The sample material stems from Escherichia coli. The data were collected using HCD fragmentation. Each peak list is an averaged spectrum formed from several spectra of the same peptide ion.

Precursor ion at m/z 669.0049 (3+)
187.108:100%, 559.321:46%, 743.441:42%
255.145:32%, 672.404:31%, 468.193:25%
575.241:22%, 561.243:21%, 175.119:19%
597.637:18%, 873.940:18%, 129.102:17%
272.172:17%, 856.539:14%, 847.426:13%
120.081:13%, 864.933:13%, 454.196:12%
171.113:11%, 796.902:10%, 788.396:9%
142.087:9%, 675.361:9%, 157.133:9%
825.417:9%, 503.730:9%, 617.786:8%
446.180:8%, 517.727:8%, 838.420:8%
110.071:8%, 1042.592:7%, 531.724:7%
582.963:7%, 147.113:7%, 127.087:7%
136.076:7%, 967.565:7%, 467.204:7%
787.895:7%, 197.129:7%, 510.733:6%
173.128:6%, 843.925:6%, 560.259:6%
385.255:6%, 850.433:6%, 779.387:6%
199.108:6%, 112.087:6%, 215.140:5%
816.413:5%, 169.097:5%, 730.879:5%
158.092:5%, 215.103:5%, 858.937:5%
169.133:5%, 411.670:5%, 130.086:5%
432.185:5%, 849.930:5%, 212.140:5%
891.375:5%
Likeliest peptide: DVPTNEGVLGEIALSSLPR plus a potassium ion in place of a proton (+37.956 Da), site not determined [secure, 99%]
Source protein: Glutamate synthase [NADPH] large chain (gltB, P09831)
Residues: 118-136
Peaks accounted for: imm R-17 = 112.087, y1-17 = 158.092, VP-28 internal = 169.133, LG internal = 171.113, y1 = 175.119, a2 = 187.108, VP internal = 197.129, PT internal = 199.108, b2 = 215.103, y2-17 = 255.145, y2 = 272.172, y3 = 385.255, y5 = 559.321, y17^3+ = 597.637, y6 = 672.404, y14-18^2+ = 730.879, y7 = 743.441, y15-18^2+ = 787.895, y15-17^2+ = 788.396, y15^2+ = 796.902, y16-18^2+ = 838.420, y16^2+ = 847.426, y9-18 = 967.565, y10 = 1042.592